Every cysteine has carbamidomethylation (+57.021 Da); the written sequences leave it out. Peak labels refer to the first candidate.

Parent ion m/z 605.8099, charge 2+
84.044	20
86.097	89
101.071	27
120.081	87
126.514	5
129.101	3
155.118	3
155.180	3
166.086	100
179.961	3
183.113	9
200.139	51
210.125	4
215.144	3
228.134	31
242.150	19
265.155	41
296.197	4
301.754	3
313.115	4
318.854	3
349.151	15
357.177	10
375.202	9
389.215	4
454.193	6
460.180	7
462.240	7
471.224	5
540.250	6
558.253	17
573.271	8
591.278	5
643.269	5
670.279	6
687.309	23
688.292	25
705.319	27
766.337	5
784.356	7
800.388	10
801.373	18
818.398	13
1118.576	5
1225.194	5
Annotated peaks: {"84.04": "immonium E-H2O", "86.10": "immonium L/I", "101.07": "immonium Q", "120.08": "immonium F", "166.09": "y1+", "200.14": "a2+", "210.13": "b2-H2O+", "228.13": "b2+", "242.15": "int LQ", "265.16": "y2+", "349.15": "int NSF", "357.18": "b3+", "375.20": "y3-H2O+", "389.22": "int FLQ", "454.19": "b4-NH3+", "471.22": "b4+", "558.25": "b5+", "687.31": "b6-H2O+", "688.29": "b6-NH3+", "705.32": "b6+", "800.39": "b7-H2O+", "801.37": "b7-NH3+", "818.40": "b7+"}
Ranked matches:
1) NLENSFLQVF (99%)
Molecular formula: C56H83N13O17 | Theoretical neutral mass: 1209.6030 Da | Bond coverage: 8 of 9 | Source protein: Uncharacterized protein (SMACR_03547, A0A8S9A658) | Precursor neutral mass: 1209.605 Da

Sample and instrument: The sample comes from Sordaria macrospora. The sample: strain: R19027 (wild type); genotype: wild type; genome: PRJNA391581; material: mycelium; time: 7 days; medium: BMM liquid medium; method: trypsin digestion, pH 8. Digested with trypsin.